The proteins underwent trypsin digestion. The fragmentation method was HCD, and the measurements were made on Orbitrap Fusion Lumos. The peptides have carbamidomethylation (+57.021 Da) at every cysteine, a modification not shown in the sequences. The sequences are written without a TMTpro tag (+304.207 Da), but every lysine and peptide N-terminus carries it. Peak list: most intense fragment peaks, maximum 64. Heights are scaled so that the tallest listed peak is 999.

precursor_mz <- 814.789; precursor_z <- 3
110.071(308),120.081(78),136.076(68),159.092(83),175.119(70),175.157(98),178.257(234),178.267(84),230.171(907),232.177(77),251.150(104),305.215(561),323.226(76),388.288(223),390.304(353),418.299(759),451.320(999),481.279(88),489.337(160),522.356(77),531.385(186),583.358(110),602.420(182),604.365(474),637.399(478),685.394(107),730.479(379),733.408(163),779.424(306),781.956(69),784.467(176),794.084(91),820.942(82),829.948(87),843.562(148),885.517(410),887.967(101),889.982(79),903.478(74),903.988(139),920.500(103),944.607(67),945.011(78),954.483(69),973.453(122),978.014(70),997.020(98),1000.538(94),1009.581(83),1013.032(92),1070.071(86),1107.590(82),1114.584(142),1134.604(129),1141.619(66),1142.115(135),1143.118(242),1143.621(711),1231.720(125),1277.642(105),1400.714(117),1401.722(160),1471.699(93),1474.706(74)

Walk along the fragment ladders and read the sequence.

Precursor: m/z 814.789; charge: 3+; neutral mass: 2441.345 Da.

Take water plus a proton (19.018) as the start and read the y series from the C-terminus:
y1 451.320: +432.302 = K(+304.21)
y2 637.399: +186.079 = W
y3 784.467: +147.068 = F
y4 885.517: +101.050 = T
y5 1000.538: +115.021 = D
y6 1114.584: +114.046 = N
y7 1277.642: +163.058 = Y
From the last y ion up to MH+: 1164.71 = a gap, not read here

b ladder, read from the N-terminal end, beginning with a proton (1.007):
b1 418.299: +417.292 = L/I with the terminal +304.21
b2 489.337: +71.038 = A
b3 604.365: +115.028 = D
b4 733.408: +129.043 = E

The complement of y 1277.642 lies 432.31 from b 733.408: K(+304.21)

IADEKYNDTFWK matches; calculated mass 2441.341 Da. The ladders do not distinguish L from I.

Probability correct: 99%
Identified fragments: imm F (120.081), imm Y (136.076), imm W (159.092), cleaved tag (305.215), a1 (390.304), b1 (418.299), y1 (451.320), b2 (489.337), b5^2+ (583.358), b3 (604.365), y2 (637.399), b4 (733.408), b8^2+ (779.424), y3 (784.467), b9-18^2+ (820.942), b9^2+ (829.948), y4 (885.517), b10^2+ (903.478), b10^2+ isotope (903.988), y5 (1000.538), y11^2+ (1013.032), y6 (1114.584), y7 (1277.642)